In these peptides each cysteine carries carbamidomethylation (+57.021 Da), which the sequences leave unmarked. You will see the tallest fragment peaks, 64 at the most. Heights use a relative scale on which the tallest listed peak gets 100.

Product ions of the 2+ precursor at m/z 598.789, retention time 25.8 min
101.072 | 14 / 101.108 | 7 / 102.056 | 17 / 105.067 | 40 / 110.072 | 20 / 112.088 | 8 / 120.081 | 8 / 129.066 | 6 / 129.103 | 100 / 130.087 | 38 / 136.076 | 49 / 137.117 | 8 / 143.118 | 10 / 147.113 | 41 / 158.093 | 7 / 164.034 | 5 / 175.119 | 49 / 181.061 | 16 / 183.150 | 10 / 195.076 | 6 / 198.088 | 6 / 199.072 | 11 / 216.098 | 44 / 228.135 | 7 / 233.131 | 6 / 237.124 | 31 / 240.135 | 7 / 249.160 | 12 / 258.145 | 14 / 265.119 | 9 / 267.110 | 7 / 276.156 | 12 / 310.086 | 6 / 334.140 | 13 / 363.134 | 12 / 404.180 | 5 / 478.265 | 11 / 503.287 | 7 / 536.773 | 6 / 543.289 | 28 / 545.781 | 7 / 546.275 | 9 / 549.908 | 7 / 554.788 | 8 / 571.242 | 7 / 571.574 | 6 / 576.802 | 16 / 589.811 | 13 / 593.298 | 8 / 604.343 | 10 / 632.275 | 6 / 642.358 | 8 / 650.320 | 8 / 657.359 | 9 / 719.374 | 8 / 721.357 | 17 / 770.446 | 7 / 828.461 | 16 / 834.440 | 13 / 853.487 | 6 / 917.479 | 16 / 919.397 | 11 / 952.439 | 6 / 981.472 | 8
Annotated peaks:
101.072: immonium Q
101.108: immonium K
102.056: immonium E
129.103: y1-H2O
130.087: y1-NH3
147.113: y1
198.088: b2-H2O
199.072: b2-NH3
216.098: b2
258.145: y2-H2O
276.156: y2
363.134: b3
503.287: y4
650.320: y5
657.359: y6-CH4SO
721.357: y6
770.446: y7-CH4SO
834.440: y7
917.479: y8-CH4SO
981.472: y8
Possible peptides:
#1 SQM[Oxidation]LAM[Oxidation]NIEK	near certain
Chemical formula: C48H85N13O18S2 | Calculated monoisotopic mass: 1195.5577 Da | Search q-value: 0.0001 | Stretches of unproven order: S1-Q2, N7-I8

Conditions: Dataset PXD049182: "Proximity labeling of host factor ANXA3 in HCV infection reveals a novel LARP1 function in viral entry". Conditions of this sample: organism: Homo sapiens; hepatitis C virus; strain: Huh7.5; material: cell lysate streptavidin pull-down; extract: biotinylated proteins, streptavidin enrichment, in-gel trypsin digest. The digestion used trypsin. Spectra from Q Exactive, fragmentation method HCD.